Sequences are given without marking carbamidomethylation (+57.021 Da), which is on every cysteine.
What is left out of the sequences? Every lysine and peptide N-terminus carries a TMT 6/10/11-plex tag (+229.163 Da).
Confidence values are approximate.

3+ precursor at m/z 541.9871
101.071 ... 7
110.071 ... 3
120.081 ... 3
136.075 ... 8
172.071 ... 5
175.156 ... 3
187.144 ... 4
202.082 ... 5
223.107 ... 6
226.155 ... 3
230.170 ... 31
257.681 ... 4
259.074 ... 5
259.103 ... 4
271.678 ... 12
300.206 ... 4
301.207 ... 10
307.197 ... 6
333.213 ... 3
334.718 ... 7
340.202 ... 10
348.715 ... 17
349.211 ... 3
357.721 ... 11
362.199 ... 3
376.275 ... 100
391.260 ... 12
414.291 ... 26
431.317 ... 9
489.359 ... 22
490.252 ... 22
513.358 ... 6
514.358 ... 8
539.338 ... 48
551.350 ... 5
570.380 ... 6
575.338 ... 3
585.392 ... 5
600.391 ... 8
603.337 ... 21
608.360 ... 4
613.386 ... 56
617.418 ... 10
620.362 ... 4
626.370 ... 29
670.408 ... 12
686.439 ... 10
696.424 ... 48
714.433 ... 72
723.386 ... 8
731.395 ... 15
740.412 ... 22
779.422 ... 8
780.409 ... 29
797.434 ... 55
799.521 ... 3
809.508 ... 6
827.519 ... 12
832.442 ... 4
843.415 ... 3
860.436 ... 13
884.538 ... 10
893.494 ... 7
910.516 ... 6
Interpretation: ALQATIGNSYK 0.99
Mods: only the fixed ones
Chemical formula: C67[13C]8H124N16[15N]2O21
Calculated monoisotopic mass: 1622.9398 Da
Backbone bonds with an ion: 9 of 10
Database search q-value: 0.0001
Organism: Felis catus
Peak annotations: 376.275: y(1) +K, 539.338: y(2) +Y, 626.370: y(3) +S, 740.412: y(4) +N, 797.434: y(5) +G, 910.516: y(6) +I, 301.207: b(1) +A, 414.291: b(2) +L, 613.386: b(4) +QA, 714.433: b(5) +T, 827.519: b(6) +I, 884.538: b(7) +G, 608.360: y(3)-H2O, 723.386: y(4)-NH3, 362.199: y(4)-NH3++, 779.422: y(5)-H2O, 780.409: y(5)-NH3, 893.494: y(6)-NH3, 696.424: b(5)-H2O, 809.508: b(6)-H2O, 514.358: a(3), 585.392: a(4), 686.439: a(5), 799.521: a(6), 172.071: internal GN, 202.082: internal NS, 259.103: internal GNS, 101.071: immonium Q, 136.075: immonium Y, 230.170: intact tag

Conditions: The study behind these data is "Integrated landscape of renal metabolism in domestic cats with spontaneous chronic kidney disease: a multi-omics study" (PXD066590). Sample organism: Felis catus. Recorded for this sample: material: kidney medulla. Protease used: trypsin. Measured on Orbitrap Fusion Lumos.